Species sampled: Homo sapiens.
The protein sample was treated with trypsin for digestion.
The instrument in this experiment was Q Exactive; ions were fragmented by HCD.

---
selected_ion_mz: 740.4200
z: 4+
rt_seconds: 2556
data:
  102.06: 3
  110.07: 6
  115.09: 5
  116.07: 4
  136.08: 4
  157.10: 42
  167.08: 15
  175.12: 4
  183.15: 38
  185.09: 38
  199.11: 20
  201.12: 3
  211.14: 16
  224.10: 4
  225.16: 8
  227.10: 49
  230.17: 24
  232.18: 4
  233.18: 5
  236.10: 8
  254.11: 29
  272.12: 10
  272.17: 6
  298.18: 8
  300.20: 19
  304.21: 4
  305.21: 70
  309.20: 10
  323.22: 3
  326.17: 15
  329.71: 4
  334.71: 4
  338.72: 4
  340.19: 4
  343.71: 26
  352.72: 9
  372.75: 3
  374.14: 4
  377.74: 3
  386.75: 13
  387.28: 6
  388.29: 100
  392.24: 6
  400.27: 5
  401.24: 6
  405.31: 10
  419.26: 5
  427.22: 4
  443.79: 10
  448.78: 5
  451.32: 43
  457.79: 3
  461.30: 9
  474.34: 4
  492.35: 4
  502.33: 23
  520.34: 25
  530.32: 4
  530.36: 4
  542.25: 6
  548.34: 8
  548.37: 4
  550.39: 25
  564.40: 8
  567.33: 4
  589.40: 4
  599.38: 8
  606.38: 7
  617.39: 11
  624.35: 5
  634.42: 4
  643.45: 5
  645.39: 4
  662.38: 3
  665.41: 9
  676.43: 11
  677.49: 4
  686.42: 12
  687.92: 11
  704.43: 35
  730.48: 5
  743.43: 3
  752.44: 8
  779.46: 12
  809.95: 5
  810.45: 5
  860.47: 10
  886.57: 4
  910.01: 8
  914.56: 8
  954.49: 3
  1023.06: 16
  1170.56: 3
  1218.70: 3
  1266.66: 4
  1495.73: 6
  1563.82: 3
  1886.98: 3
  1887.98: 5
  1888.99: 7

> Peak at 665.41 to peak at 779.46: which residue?
They sit 114.05 apart, and that matches asparagine (N) (residue mass 114.04).

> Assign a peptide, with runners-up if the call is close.
SPSK(tmtpro)PLPEVTDEYK(tmtpro)NDVK(tmtpro)
Assignment confidence: confident

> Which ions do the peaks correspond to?
m/z 102.06: immonium E
m/z 136.08: immonium Y
m/z 157.10: a2
m/z 167.08: b2-H2O
m/z 185.09: b2
m/z 254.11: b3-H2O
m/z 272.12: b3
m/z 305.21: tag ion
m/z 326.17: internal PEV
m/z 340.19: internal LPE
m/z 343.71: b4-H2O²⁺
m/z 352.72: b4²⁺
m/z 392.24: b5-H2O²⁺
m/z 401.24: b5²⁺
m/z 427.22: internal PEVT
m/z 448.78: b6-H2O²⁺
m/z 451.32: y1
m/z 457.79: b6²⁺
m/z 542.25: internal PEVTD
m/z 550.39: y2
m/z 599.38: internal PSK(tmtpro)-H2O
m/z 606.38: y5²⁺
m/z 617.39: internal PSK(tmtpro)
m/z 643.45: internal K(tmtpro)PL
m/z 662.38: b10-NH3²⁺
m/z 665.41: y3
m/z 676.43: a4
m/z 686.42: b4-H2O
m/z 687.92: y6²⁺
m/z 704.43: b4
m/z 730.48: internal SK(tmtpro)PL
m/z 743.43: y7-H2O²⁺
m/z 752.44: y7²⁺
m/z 779.46: y4
m/z 809.95: y8²⁺
m/z 810.45: y8²⁺ 13C
m/z 860.47: y9²⁺
m/z 886.57: a6
m/z 910.01: y10²⁺
m/z 914.56: b6
m/z 1023.06: y12²⁺

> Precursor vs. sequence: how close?
The calculated m/z equals 740.4206; accordingly, the error equals -0.8 ppm.